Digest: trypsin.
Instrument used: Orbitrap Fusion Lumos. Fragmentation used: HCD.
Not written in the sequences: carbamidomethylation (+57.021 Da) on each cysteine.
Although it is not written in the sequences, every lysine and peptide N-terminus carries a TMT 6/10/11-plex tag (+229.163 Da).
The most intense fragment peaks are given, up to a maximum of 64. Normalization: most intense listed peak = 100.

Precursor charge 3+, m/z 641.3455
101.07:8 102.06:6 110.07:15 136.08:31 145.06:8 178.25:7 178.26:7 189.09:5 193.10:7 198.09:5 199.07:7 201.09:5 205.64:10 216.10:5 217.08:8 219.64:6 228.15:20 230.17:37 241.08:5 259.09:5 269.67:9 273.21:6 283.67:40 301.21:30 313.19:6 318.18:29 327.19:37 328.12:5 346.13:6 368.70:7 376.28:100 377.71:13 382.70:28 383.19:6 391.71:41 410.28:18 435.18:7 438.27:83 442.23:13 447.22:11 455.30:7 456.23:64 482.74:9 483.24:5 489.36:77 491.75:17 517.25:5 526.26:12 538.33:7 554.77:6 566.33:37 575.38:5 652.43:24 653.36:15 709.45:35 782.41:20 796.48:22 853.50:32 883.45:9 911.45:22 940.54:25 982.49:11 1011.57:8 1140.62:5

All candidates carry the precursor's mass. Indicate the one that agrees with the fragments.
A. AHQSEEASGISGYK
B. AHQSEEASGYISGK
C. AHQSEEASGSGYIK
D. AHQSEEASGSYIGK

AHQSEEASGSGYIK, candidate C.

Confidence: 99%
Labelled peaks:
m/z 376.28: y1
m/z 489.36: y2
m/z 652.43: y3
m/z 709.45: y4
m/z 796.48: y5
m/z 853.50: y6
m/z 940.54: y7
m/z 1011.57: y8
m/z 1140.62: y9
m/z 301.21: b1
m/z 438.27: b2
m/z 219.64: b2^2
m/z 566.33: b3
m/z 283.67: b3^2
m/z 653.36: b4
m/z 327.19: b4^2
m/z 782.41: b5
m/z 391.71: b5^2
m/z 911.45: b6
m/z 456.23: b6^2
m/z 982.49: b7
m/z 491.75: b7^2
m/z 318.18: b4-H2O^2
m/z 382.70: b5-H2O^2
m/z 383.19: b5-NH3^2
m/z 447.22: b6-H2O^2
m/z 482.74: b7-H2O^2
m/z 483.24: b7-NH3^2
m/z 526.26: b8-H2O^2
m/z 554.77: b9-H2O^2
m/z 273.21: a1
m/z 410.28: a2
m/z 538.33: a3
m/z 883.45: a6
m/z 145.06: internal SG
m/z 189.09: internal SE-CO
m/z 198.09: internal QS-H2O
m/z 199.07: internal SE-H2O
m/z 201.09: internal EA
m/z 216.10: internal QS
m/z 217.08: internal SE
m/z 241.08: internal EE-H2O
m/z 259.09: internal EE
m/z 328.12: internal SEE-H2O
m/z 346.13: internal SEE
m/z 101.07: imm(Q)
m/z 102.06: imm(E)
m/z 110.07: imm(H)
m/z 136.08: imm(Y)
m/z 230.17: intact tag